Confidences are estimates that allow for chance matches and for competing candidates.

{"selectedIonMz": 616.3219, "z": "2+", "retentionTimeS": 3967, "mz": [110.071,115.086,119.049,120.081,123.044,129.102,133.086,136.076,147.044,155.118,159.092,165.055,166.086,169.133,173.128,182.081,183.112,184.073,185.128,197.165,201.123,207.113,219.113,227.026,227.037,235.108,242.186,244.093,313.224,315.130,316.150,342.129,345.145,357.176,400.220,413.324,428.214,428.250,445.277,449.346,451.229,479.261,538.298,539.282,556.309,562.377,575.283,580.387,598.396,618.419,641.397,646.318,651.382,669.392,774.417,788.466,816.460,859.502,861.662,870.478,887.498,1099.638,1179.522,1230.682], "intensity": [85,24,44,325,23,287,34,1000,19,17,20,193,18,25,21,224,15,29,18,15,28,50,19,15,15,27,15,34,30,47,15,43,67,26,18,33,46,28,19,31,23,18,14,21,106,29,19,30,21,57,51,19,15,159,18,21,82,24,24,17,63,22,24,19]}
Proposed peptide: KLADQIFAYY, probability 0.99
Modified residues: none; Explained intensity: 65%; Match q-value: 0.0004; Order taken from the database: K1-L2
Peak annotations: 182.08 = y1, 345.15 = y2, 242.19 = b2, 313.22 = b3, 428.25 = b4, 556.31 = b5, 669.39 = b6, 816.46 = b7, 887.50 = b8, 538.30 = b5-18, 539.28 = b5-17, 651.38 = b6-18, 400.22 = b7-17(2+), 870.48 = b8-17, 641.40 = a6, 788.47 = a7, 859.50 = a8, 185.13 = internal LA, 207.11 = internal AY-28, 219.11 = internal FA, 235.11 = internal AY, 244.09 = internal DQ, 315.13 = internal ADQ, 357.18 = internal DQI, 428.21 = internal LADQ, 120.08 = immonium F, 136.08 = immonium Y

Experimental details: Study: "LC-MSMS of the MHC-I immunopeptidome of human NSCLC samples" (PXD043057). The sample was prepared from Homo sapiens. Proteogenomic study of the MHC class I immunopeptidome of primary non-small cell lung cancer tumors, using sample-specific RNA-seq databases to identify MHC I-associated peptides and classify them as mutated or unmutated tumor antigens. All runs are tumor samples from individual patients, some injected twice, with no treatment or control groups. Sample details: material: lung tumor tissue; clinical group: non-small cell lung carcinoma; extract: MHC class I immunoprecipitation (W6/32), eluted peptides. Protease treatment was omitted before the peptides were measured. MS instrument: orbitrap.